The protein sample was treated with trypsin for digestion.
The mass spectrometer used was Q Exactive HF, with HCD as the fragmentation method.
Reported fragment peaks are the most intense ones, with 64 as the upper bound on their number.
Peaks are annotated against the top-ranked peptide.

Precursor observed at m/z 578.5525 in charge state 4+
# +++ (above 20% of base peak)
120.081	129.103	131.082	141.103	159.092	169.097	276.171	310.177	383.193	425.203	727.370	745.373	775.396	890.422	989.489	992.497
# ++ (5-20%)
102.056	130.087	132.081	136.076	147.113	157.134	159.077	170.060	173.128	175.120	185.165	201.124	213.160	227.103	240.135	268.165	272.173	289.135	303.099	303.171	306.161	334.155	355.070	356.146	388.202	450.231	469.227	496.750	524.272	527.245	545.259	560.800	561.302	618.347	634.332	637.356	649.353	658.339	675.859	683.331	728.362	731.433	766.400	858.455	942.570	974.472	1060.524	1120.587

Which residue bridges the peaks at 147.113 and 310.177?
Gap of 163.064 observed, consistent with residue mass 163.063 for tyrosine (Y).

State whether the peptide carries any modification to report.
None.

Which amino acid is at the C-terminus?
Lysine, i.e. K.

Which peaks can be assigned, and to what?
{"147.11": "y1 +K", "310.18": "y2 +Y", "425.20": "y3 +D", "524.27": "y4 +V", "637.36": "y5 +L", "766.40": "y6 +E", "992.50": "y8 +PE", "496.75": "y8++", "1120.59": "y9 +K", "560.80": "y9++", "634.33": "y10++ +F", "727.37": "y11++ +W", "159.08": "b2 +SA", "545.26": "b5 +EKE", "658.34": "b6 +I", "745.37": "b7 +S", "858.46": "b8 +L", "129.10": "y1-H2O", "130.09": "y1-NH3", "974.47": "y8-H2O", "775.40": "y12-NH3++", "527.25": "b5-H2O", "131.08": "a2", "173.13": "int. IS-CO", "185.17": "int. LV-CO", "201.12": "int. IS", "213.16": "int. LV", "227.10": "int. PE", "276.17": "int. FK", "306.16": "int. WF-CO", "334.16": "int. WF", "356.15": "int. PEE", "469.23": "int. PEEL", "102.06": "E immonium", "120.08": "F immonium", "136.08": "Y immonium", "159.09": "W immonium", "561.30": "y9++ isotope"}

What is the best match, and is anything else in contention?
SAEKEISLWFKPEELVDYK, firm, 99%

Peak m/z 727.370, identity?
The peak at m/z 727.370 is y11++: the last 11 residues (WFKPEELVDYK), charge 2+.

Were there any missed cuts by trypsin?
The sequence shows 1: after K4.

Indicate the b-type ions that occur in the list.
b2, b5, b6, b7 and b8.